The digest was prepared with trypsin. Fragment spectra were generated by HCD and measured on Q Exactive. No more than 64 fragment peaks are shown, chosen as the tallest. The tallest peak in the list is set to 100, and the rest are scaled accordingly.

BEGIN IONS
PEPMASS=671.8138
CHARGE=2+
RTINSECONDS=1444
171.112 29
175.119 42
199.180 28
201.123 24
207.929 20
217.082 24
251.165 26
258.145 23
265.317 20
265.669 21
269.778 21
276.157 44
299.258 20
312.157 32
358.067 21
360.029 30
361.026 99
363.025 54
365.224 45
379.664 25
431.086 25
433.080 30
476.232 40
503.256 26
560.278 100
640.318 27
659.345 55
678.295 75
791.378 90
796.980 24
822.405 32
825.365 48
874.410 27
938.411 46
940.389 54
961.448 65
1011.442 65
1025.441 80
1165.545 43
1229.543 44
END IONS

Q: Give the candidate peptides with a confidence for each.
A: IGFSM(+15.99)ISDAEEK 0.99

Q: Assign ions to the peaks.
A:
b2	171.112
y2-H2O	258.145
y2	276.157
y4	476.232
y6	678.295
y7	791.378
y8-CH4SO	874.410
b9	938.411
y9-CH4SO	961.448
y9	1025.441
y11	1229.543

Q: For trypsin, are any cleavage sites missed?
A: There are none.

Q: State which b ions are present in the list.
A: b2 and b9.